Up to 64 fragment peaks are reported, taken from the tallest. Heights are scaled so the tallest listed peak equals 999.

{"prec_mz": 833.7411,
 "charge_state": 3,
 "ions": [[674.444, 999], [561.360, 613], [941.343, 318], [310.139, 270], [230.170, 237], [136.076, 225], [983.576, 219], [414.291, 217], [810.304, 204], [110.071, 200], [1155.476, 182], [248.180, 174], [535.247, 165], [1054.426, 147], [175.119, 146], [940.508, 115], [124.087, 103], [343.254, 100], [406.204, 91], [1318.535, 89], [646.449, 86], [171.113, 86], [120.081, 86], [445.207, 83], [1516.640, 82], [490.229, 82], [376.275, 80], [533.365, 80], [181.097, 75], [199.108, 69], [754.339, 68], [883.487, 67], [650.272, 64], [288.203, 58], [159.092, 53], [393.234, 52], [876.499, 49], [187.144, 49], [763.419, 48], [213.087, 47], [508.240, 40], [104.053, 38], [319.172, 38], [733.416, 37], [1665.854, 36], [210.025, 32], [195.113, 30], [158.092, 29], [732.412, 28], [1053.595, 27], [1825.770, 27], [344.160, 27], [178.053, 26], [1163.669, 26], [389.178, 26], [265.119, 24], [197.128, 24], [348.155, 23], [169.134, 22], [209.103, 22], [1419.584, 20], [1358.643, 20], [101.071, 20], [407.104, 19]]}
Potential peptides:
#1 (+229.16)-LAFLPPDPTYTLMC(+57.02)DESGSR	99%
Share of listed intensity explained: 76%
Backbone bonds with an ion: 16 of 19
Protein match: Alpha/beta hydrolase domain-containing protein 17B (ABHD17B, Q5VST6)
Observed mass: 2498.201 Da
Order not shown by the fragments: P5-D7, G18-S19
Annotation: [(175.119, "y1 +R"), (319.172, "y3 +GS"), (406.204, "y4 +S"), (535.247, "y5 +E"), (650.272, "y6 +D"), (810.304, "y7 +C(+57.02)"), (941.343, "y8 +M"), (1054.426, "y9 +L"), (1155.476, "y10 +T"), (1318.535, "y11 +Y"), (1419.584, "y12 +T"), (1516.640, "y13 +P"), (1825.770, "y16 +PPD"), (343.254, "b1 +(+229.16)-L"), (414.291, "b2 +A"), (561.360, "b3 +F"), (674.444, "b4 +L"), (983.576, "b7 +PPD"), (158.092, "y1-NH3"), (389.178, "y4-NH3"), (1163.669, "b9-H2O"), (533.365, "a3"), (646.449, "a4"), (171.113, "internal PT-CO"), (181.097, "internal PT-H2O"), (195.113, "internal PP"), (199.108, "internal PT"), (213.087, "internal PD"), (265.119, "internal TY"), (310.139, "internal PPD"), (407.104, "internal MC(+57.02)D"), (508.240, "internal PPDPT"), (104.053, "Imm-M"), (120.081, "Imm-F"), (136.076, "Imm-Y"), (230.170, "tag ion")]

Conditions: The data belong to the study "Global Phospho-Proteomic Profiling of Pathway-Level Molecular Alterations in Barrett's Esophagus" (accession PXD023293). organism=Homo sapiens. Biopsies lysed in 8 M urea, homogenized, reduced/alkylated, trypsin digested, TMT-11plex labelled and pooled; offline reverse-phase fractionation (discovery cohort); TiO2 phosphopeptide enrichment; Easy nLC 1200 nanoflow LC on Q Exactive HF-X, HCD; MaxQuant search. The sample: material: esophageal biopsy; multiplexed: Barrett's esophagus, paired adjacent normal and non-Barrett's control biopsies. The protease used was trypsin. Spectrometer: Q Exactive HF-X. The software merged each recognised isotope cluster into one peak at charge 1.